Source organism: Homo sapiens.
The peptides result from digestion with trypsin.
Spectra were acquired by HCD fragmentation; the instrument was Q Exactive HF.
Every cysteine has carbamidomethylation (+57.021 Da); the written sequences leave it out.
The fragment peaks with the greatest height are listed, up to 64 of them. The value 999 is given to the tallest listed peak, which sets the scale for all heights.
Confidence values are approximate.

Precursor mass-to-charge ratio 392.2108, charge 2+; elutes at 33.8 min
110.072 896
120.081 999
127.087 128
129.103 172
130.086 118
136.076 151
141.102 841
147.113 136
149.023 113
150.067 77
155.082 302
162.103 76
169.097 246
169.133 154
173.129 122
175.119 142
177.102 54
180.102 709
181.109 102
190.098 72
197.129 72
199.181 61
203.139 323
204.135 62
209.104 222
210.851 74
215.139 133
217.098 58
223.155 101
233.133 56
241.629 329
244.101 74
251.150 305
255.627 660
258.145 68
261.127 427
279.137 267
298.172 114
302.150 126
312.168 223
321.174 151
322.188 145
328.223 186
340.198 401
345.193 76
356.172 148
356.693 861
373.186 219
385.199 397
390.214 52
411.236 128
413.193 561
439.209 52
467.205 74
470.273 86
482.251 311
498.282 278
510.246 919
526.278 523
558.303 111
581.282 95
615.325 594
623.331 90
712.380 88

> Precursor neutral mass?
The expression (m/z − 1.00728) × 2 evaluates to 782.407 Da.

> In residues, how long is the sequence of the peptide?
8 residues.

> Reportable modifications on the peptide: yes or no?
None to report.

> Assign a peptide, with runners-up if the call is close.
  APGFAHLA [99%]

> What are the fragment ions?
ion	m/z
immonium H	110.072
immonium F	120.081
a2	141.102
b2	169.097
y2	203.139
int PGF	302.150
y3-H2O	322.188
y3	340.198
a4	345.193
int FAH	356.172
y7++	356.693
b4	373.186
y4	411.236
int GFAH	413.193
int PGFAH	510.246
y5	558.303
b6	581.282
y6	615.325
int PGFAHL	623.331
y7	712.380

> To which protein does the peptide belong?
NADH dehydrogenase [ubiquinone] iron-sulfur protein 2, mitochondrial (NDUFS2, O75306), residues 426 to 433.